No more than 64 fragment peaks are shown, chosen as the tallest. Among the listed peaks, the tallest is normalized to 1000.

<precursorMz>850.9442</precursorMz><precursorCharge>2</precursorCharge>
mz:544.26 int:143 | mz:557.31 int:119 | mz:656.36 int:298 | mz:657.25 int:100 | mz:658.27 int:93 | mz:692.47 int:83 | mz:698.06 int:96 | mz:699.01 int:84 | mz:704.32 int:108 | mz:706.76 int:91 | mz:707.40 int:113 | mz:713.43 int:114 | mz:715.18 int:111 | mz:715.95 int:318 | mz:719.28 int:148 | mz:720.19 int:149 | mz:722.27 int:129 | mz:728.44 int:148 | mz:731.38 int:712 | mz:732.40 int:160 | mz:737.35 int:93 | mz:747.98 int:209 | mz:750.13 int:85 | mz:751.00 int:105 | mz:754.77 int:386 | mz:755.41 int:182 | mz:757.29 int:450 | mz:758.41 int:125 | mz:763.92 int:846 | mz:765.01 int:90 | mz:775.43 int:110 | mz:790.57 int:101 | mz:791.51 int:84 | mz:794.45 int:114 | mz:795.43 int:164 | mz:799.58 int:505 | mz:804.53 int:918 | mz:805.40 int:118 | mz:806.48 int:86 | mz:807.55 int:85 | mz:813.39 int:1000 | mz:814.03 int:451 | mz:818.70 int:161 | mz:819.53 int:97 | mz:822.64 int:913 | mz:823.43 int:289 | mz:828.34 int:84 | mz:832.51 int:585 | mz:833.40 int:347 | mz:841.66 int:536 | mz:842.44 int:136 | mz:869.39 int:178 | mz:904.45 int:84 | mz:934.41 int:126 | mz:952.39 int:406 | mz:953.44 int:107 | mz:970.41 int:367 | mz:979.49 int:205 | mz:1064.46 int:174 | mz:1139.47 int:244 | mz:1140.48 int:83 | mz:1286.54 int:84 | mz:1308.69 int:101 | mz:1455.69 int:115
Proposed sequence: TVITFC[Carbamidomethyl]FTPKLM[Oxidation]AVG
Probability: 99%
Mods: carbamidomethylation on C6 and oxidation on M12; Molecular formula: C78H125N17O21S2; Mass error: +3.6 ppm; Cleavages seen: 10 of 14; Neutral mass: 1699.874 Da; Order not fixed by the main ion series: T1-V2, I3-T4, P9-L11
Annotation:
b5-18	544.26
b6-18	704.32
b6	722.27
y7	731.38
y7 13C	732.40
y13^2	751.00
b13^2	763.92
b14^2	813.39
y8	832.51
y8 13C	833.40
precursor-18^2	841.66
b7	869.39
b8-18	952.39
b8-18 13C	953.44
b8	970.41
y9	979.49
y10	1139.47
y10 13C	1140.48
y11	1286.54
b11	1308.69
b12	1455.69

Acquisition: The sample: run type: standard; material: synthetic tryptic peptide pool. These are CID spectra acquired on Orbitrap Fusion ETD. Fragment tolerance: 0.5 m/z. Material: synthetic peptides.